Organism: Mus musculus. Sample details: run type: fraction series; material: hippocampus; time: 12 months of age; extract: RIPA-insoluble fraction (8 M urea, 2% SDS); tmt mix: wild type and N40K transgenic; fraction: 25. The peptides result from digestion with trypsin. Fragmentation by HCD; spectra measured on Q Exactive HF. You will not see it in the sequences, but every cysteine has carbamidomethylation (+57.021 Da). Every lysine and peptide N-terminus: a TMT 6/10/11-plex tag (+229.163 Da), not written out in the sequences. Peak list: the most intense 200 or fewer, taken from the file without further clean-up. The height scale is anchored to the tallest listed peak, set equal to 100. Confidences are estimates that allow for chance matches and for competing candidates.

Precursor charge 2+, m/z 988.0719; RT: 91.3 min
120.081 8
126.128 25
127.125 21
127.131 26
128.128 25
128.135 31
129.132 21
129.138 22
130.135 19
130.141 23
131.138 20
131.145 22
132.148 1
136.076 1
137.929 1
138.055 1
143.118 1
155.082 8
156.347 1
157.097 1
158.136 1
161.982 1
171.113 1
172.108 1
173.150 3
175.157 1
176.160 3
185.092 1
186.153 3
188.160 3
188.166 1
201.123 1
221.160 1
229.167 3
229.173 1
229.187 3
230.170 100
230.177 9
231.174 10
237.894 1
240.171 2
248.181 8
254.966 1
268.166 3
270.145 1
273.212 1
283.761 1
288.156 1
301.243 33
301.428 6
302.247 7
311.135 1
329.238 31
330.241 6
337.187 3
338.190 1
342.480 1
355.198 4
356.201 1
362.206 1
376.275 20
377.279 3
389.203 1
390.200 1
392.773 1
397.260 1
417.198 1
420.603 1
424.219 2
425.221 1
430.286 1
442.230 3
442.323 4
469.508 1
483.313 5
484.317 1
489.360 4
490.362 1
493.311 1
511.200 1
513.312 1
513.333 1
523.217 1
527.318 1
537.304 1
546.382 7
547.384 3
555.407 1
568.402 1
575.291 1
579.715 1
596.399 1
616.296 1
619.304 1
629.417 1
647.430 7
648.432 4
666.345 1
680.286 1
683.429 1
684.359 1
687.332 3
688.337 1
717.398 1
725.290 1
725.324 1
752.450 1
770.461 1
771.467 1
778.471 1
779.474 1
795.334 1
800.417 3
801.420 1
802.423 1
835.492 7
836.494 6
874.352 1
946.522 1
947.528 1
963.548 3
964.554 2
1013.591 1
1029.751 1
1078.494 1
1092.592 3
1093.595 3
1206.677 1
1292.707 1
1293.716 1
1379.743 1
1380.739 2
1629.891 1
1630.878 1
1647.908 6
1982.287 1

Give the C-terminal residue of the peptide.
It is lysine (K).

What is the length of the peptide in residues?
A total of 15 residues.

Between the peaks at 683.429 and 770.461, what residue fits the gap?
Gap of 87.032 observed, consistent with residue mass 87.032 for serine (S).

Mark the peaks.
y1 +K 376.275 | y2 +L 489.360 | y3 +G 546.382 | y4 +T 647.430 | y5 +M 778.471 | y6 +G 835.492 | y7 +Q 963.548 | y8 +E 1092.592 | y10 +SI 1292.707 | y11 +S 1379.743 | b1 +V 329.238 | b3 +PG 483.313 | b4 +I 596.399 | b5 +S 683.429 | b6 +S 770.461 | y4-H2O 629.417 | y7-NH3 946.522 | b6-H2O 752.450 | a1 301.243 | a4 568.402 | int(PGI) 268.166 | int(ISS-H2O) 270.145 | int(ISS) 288.156 | int(PGIS) 355.198 | int(SSIE) 417.198 | int(PGISS) 442.230 | tag ion 230.170 | reporter 126.128 | reporter 127.125 | reporter 127.131 | reporter 128.128 | reporter 128.135 | reporter 129.132 | reporter 129.138 | reporter 130.135 | reporter 130.141 | reporter 131.138 | reporter 131.145 | reporter M+1 132.148 | tag ion M+1 231.174 | a1 M+1 302.247 | b1 M+1 330.241 | int(PGIS) M+1 356.201 | y1 M+1 377.279 | b3 M+1 484.317 | y2 M+1 490.362 | y3 M+1 547.384 | y4 M+1 648.432 | y6 M+1 836.494 | y7-NH3 M+1 947.528 | y7 M+1 964.554 | y8 M+1 1093.595 | y10 M+1 1293.716

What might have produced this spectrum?
VPGISSIEQGMTGLK, probability 99%

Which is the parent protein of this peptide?
YTH domain-containing family protein 3 (Ythdf3, Q8BYK6), residues 181 to 195.